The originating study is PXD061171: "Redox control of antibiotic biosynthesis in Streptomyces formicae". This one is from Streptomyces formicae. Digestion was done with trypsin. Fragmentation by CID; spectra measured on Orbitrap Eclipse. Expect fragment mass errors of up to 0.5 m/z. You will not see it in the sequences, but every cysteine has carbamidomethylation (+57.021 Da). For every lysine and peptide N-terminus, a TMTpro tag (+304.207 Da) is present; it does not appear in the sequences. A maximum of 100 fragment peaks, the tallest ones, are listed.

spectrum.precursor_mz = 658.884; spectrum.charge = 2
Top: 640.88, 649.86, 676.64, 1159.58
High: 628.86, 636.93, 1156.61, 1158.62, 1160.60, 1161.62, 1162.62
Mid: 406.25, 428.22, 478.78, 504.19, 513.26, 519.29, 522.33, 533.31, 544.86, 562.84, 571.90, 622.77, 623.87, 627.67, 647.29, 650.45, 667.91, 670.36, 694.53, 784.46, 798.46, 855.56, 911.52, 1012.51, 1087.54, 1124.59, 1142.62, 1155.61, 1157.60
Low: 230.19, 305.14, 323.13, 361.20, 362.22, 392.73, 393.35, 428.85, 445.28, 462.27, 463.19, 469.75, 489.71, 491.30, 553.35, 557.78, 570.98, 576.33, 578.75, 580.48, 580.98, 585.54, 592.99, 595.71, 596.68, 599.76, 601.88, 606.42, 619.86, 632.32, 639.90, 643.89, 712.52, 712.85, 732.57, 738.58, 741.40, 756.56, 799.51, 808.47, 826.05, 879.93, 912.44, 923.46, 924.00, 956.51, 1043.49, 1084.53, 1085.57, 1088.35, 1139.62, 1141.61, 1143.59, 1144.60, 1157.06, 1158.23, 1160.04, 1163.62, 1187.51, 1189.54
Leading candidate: TLGAHATSVR
Probability: 0.99
Mods: only the fixed ones
Theoretical neutral mass: 1315.7533 Da
Explained intensity: 22%
Protein match: Large ribosomal subunit protein bL9 (rplI, A0A291QBQ0)
Species: Streptomyces formicae
Order taken from the database: none
Interpreted peaks: prec-H2O^2 649.86 | y9 911.52 | y8 798.46 | b4 647.29 | b9 1142.62 | b1 406.25 | y6 670.36 | b9-H2O 1124.59 | b5 784.46 | b2 519.29 | b6 855.56 | y5 533.31 | b3 576.33 | y9+i 912.44 | b9+i 1143.59 | b7 956.51 | y4 462.27 | a2 491.30 | y8+i 799.51 | b8 1043.49 | y3 361.20